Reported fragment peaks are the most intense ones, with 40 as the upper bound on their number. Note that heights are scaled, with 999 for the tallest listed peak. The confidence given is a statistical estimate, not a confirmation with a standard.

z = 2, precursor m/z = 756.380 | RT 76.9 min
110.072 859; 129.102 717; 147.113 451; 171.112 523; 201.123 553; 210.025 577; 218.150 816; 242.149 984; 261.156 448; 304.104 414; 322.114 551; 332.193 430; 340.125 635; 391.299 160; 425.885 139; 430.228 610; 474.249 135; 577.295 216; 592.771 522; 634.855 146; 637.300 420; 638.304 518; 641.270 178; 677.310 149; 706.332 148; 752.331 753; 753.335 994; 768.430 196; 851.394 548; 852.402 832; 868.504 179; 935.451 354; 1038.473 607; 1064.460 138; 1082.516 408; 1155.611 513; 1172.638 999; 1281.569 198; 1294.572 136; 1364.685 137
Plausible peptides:
* DSHPNVSVVFPDAK | 0.90
Calculated monoisotopic mass: 1510.7416 Da
Intensity explained: 42%
Bonds covered: 5 of 13
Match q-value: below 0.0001
Protein: K Homology domain-containing protein (vgln-1, Q17832)
Organism: Caenorhabditis elegans
Order not shown by the fragments: D1-H3, P4-V9, P11-D12
Fragment ions:
y11	1172.638
H immonium	110.072
y2	218.150
y1-18	129.102
b3	340.125
y4	430.228
y2-17	201.123
b3-18	322.114
y11-17	1155.611
y1	147.113
b10	1082.516
b9	935.451
y5	577.295

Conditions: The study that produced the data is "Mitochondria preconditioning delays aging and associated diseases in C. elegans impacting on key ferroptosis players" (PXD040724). Sample: Caenorhabditis elegans. Experimental condition: material: whole worms; extract: tryptic digest of worm lysate. Peptides were generated by digestion with trypsin. For these measurements the instrument was Q Exactive.